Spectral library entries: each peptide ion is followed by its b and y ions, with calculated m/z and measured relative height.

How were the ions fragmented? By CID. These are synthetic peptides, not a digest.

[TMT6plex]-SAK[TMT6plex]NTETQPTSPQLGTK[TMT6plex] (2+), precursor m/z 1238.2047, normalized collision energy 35
'376.276': 8 y1 / '477.323': 6 y2
'534.345': 28 y3 / '647.429': 17 y4
'659.872': 2 b8²⁺ / '745.497': 11 b3
'758.414': 4 y12²⁺ / '775.488': 2 y5
'802.438': 4 b11²⁺ / '859.540': 15 b4
'872.540': 78 y6 / '914.994': 4 b13²⁺
'959.572': 23 y7 / '960.588': 20 b5
'971.536': 3 b14²⁺ / '1000.047': 4 b15²⁺
'1044.589': 9 y15²⁺ / '1050.571': 4 b16²⁺
'1060.620': 6 y8 / '1080.107': 13 y16²⁺
'1089.630': 36 b6 / '1157.673': 100 y9
'1190.678': 24 b7 / '1285.731': 6 y10
'1318.737': 100 b8 / '1386.779': 20 y11
'1415.789': 2 b9 / '1515.822': 8 y12
'1516.837': 25 b10 / '1603.869': 33 b11
'1616.869': 6 y13 / '1730.912': 6 y14
'1828.980': 9 b13 / '1942.065': 10 b14
'1999.086': 3 b15

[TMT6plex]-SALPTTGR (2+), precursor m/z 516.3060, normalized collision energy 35
'175.119': 31 y1 / '232.140': 4 y2
'266.148': 3 y5²⁺ / '317.202': 14 b1
'322.690': 1 y6²⁺ / '333.188': 4 y3
'358.208': 3 y7²⁺ / '388.239': 21 b2
'434.236': 6 y4 / '501.323': 100 b3
'531.289': 27 y5 / '598.376': 2 b4
'644.373': 12 y6 / '699.424': 19 b5
'715.410': 20 y7 / '800.472': 14 b6
'857.493': 35 b7

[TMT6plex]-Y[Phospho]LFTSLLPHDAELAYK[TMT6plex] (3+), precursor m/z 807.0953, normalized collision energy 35
'376.276': 25 y1 / '473.200': 19 b1
'519.787': 1 y7²⁺ / '539.339': 45 y2
'586.284': 4 b2 / '588.317': 13 y8²⁺
'610.376': 45 y3 / '636.843': 100 y9²⁺
'691.360': 37 b9²⁺ / '693.385': 20 y10²⁺
'723.460': 37 y4 / '733.352': 7 b3
'748.873': 15 b10²⁺ / '749.927': 19 y11²⁺
'784.392': 25 b11²⁺ / '793.443': 8 y12²⁺
'834.400': 8 b4 / '843.967': 2 y13²⁺
'848.913': 44 b12²⁺ / '852.503': 19 y5
'905.455': 34 b13²⁺ / '917.501': 1 y14²⁺
'921.432': 5 b5 / '923.540': 22 y6
'940.974': 41 b14²⁺ / '974.043': 3 y15²⁺
'1022.505': 11 b15²⁺ / '1034.516': 10 b6
'1038.567': 24 y7 / '1147.600': 78 b7
'1175.626': 8 y8 / '1272.679': 22 y9
'1381.712': 4 b9 / '1385.763': 1 y10

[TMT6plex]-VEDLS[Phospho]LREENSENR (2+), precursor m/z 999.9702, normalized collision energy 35
'289.162': 4 y2 / '329.239': 4 b1
'418.204': 3 y3 / '439.186': 2 y7²⁺
'458.281': 45 b2 / '505.237': 6 y4
'517.237': 4 y8²⁺ / '561.792': 3 b7²⁺
'573.308': 100 b3 / '619.279': 12 y5
'626.313': 3 b8²⁺ / '657.278': 6 y10²⁺
'686.392': 16 b4 / '690.834': 3 b9²⁺
'713.820': 8 y11²⁺ / '747.856': 8 b10²⁺
'748.322': 13 y6 / '771.333': 9 y12²⁺
'791.372': 6 b11²⁺ / '835.854': 7 y13²⁺
'853.391': 12 b5 / '855.893': 11 b12²⁺
'877.365': 18 y7 / '912.914': 19 b13²⁺
'966.475': 29 b6 / '1033.466': 12 y8
'1122.576': 9 b7 / '1146.550': 15 y9
'1251.618': 7 b8 / '1313.548': 11 y10
'1380.661': 6 b9 / '1426.632': 38 y11
'1494.704': 3 b10 / '1541.659': 6 y12
'1670.702': 3 y13 / '1710.778': 6 b12
'1824.821': 5 b13

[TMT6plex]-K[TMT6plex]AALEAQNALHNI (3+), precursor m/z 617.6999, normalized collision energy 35
'246.145': 3 y2 / '365.255': 8 b3²⁺
'383.204': 19 y3 / '421.797': 8 b4²⁺
'486.318': 11 b5²⁺ / '496.288': 3 y4
'521.837': 8 b6²⁺ / '585.866': 22 b7²⁺
'597.317': 8 y11²⁺ / '642.887': 31 b8²⁺
'678.406': 100 b9²⁺ / '734.948': 83 b10²⁺
'803.477': 6 b11²⁺

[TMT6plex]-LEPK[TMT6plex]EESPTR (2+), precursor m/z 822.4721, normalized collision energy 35
'295.151': 1 y5²⁺ / '343.254': 15 b1
'359.672': 2 y6²⁺ / '373.219': 5 y3
'460.251': 77 y4 / '472.297': 71 b2
'528.329': 4 b5²⁺ / '538.301': 2 y7²⁺
'586.827': 70 y8²⁺ / '589.294': 32 y5
'592.850': 10 b6²⁺ / '636.366': 7 b7²⁺
'651.349': 64 y9²⁺ / '684.892': 3 b8²⁺
'718.337': 4 y6 / '735.416': 17 b9²⁺
'926.608': 4 b4 / '1055.650': 49 b5
'1075.594': 1 y7 / '1172.647': 100 y8
'1184.693': 69 b6 / '1271.725': 4 b7
'1301.690': 39 y9 / '1469.825': 10 b9

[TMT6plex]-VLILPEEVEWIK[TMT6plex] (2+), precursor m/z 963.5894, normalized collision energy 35
'329.239': 39 b1 / '376.276': 28 y1
'442.323': 80 b2 / '489.360': 15 y2
'555.407': 100 b3 / '668.491': 85 b4
'675.439': 24 y3 / '804.482': 9 y4
'894.586': 4 b6 / '903.550': 9 y5
'1023.629': 4 b7 / '1032.593': 4 y6
'1122.697': 4 b8 / '1161.635': 2 y7
'1251.740': 4 b9 / '1258.688': 50 y8
'1371.772': 9 y9 / '1484.856': 2 y10

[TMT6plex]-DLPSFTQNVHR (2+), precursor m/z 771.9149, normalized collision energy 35
'312.178': 4 y2 / '345.197': 78 b1
'377.701': 2 y6²⁺ / '411.246': 4 y3
'458.281': 43 b2 / '525.289': 6 y4
'543.278': 4 y9²⁺ / '555.334': 3 b3
'599.820': 2 y10²⁺ / '642.366': 10 b4
'653.348': 8 y5 / '684.859': 8 b10²⁺
'754.395': 25 y6 / '789.434': 8 b5
'890.482': 5 b6 / '901.464': 7 y7
'988.496': 9 y8 / '1018.541': 5 b7
'1085.549': 100 y9 / '1132.584': 11 b8
'1198.633': 38 y10 / '1231.652': 20 b9
'1368.711': 18 b10

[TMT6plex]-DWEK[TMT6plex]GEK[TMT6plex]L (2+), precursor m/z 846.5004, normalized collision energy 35
'345.197': 8 b1 / '489.360': 10 y2
'516.845': 11 y5²⁺ / '531.276': 3 b2
'602.324': 4 b6²⁺ / '618.402': 3 y3
'660.319': 9 b3 / '674.405': 100 y7²⁺
'675.424': 12 y4 / '780.953': 29 b7²⁺
'1017.577': 6 b4 / '1032.682': 11 y5
'1074.598': 2 b5 / '1161.724': 3 y6
'1203.641': 12 b6 / '1347.804': 10 y7

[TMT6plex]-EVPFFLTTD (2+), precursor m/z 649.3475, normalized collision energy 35
'235.092': 19 y2 / '336.140': 33 y3
'449.224': 14 y4 / '458.281': 43 b2
'596.293': 24 y5 / '702.402': 29 b4
'743.361': 14 y6 / '840.414': 33 y7
'849.471': 48 b5 / '962.555': 100 b6
'1063.603': 43 b7

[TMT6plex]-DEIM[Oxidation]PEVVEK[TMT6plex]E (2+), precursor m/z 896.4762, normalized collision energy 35
'345.197': 15 b1 / '474.240': 32 b2
'505.318': 26 y2 / '587.324': 37 b3
'634.361': 20 y3 / '724.381': 1 y10²⁺
'733.429': 28 y4 / '734.359': 38 b4
'822.950': 35 b10²⁺ / '831.412': 15 b5
'832.498': 22 y5 / '960.455': 8 b6
'961.540': 5 y6 / '1058.593': 100 y7
'1059.523': 22 b7 / '1158.591': 8 b8
'1205.629': 17 y8 / '1287.634': 11 b9
'1318.713': 10 y9 / '1447.755': 6 y10

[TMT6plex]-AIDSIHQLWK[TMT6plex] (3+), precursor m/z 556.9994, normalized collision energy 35
'281.681': 2 y2²⁺ / '301.207': 1 b1
'338.223': 1 y3²⁺ / '376.276': 29 y1
'402.252': 3 y4²⁺ / '414.291': 2 b2
'433.750': 48 b6²⁺ / '470.782': 24 y5²⁺
'497.780': 100 b7²⁺ / '527.324': 2 y6²⁺
'529.318': 29 b3 / '562.355': 55 y2
'570.840': 12 y7²⁺ / '616.350': 10 b4
'628.353': 2 y8²⁺ / '647.361': 8 b9²⁺
'675.439': 51 y3 / '684.896': 2 y9²⁺
'729.434': 46 b5 / '803.498': 22 y4
'866.493': 13 b6

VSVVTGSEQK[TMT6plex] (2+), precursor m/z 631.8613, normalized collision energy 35
'187.108': 4 b2 / '286.176': 40 b3
'376.276': 99 y1 / '385.245': 29 b4
'389.219': 1 y5²⁺ / '439.743': 19 y6²⁺
'486.292': 47 b5 / '489.277': 84 y7²⁺
'504.334': 100 y2 / '538.811': 51 y8²⁺
'543.314': 24 b6 / '582.327': 26 y9²⁺
'720.409': 27 y4 / '759.388': 39 b8
'777.430': 80 y5 / '878.478': 86 y6
'887.447': 39 b9 / '977.547': 20 y7
'1076.615': 9 y8